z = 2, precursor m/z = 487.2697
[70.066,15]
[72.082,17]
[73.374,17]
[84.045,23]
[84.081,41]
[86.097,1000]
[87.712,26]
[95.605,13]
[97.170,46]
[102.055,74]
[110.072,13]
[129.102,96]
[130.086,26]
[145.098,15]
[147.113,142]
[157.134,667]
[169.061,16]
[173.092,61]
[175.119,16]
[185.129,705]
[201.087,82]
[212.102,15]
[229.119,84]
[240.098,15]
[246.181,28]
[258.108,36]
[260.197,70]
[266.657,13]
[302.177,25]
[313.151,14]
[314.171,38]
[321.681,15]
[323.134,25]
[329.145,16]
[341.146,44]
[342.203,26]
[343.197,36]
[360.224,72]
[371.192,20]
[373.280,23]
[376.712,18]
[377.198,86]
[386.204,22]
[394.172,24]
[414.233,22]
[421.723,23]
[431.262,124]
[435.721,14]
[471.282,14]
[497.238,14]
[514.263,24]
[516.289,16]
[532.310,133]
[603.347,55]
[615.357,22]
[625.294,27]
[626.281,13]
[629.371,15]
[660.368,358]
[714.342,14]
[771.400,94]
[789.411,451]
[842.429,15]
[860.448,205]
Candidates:
1. LAEGATANVK - firm
Modifications: none; Formula: C41H72N12O15; Error: +0.9 ppm; Matched intensity: 86%; Backbone bonds with an ion: 9 of 9; Precursor neutral mass: 972.525 Da; Residues whose order the peaks leave open: none
What each peak is: 72.082 -> imm. V, 84.045 -> imm. E-H2O, 84.081 -> imm. K-NH3, 86.097 -> imm. L/I, 102.055 -> imm. E, 129.102 -> y1-H2O, 130.086 -> y1-NH3, 145.098 -> internal AT-CO, 147.113 -> y1, 157.134 -> a2, 173.092 -> internal AT, 185.129 -> b2, 201.087 -> internal AE, 240.098 -> internal AEG-H2O, 246.181 -> y2, 258.108 -> internal AEG, 266.657 -> y5²⁺, 302.177 -> y6²⁺, 314.171 -> b3, 321.681 -> y7-H2O²⁺, 329.145 -> internal AEGA, 343.197 -> y3-NH3, 360.224 -> y3, 371.192 -> b4, 386.204 -> y8-H2O²⁺, 414.233 -> y4-NH3, 421.723 -> y9-H2O²⁺, 431.262 -> y4, 532.310 -> y5, 603.347 -> y6, 660.368 -> y7, 771.400 -> y8-H2O, 789.411 -> y8, 842.429 -> y9-H2O, 860.448 -> y9

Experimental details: Sampled organism(s): Drosophila melanogaster. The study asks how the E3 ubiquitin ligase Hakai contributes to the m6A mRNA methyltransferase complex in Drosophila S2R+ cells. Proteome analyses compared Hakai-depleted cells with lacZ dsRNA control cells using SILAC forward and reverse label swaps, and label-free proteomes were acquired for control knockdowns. Conditions of this sample: strain: S2R+; material: cells; genotype: control knockdown (lacZ dsRNA). The proteins were cleaved with trypsin. Measured on Q Exactive Plus (HCD).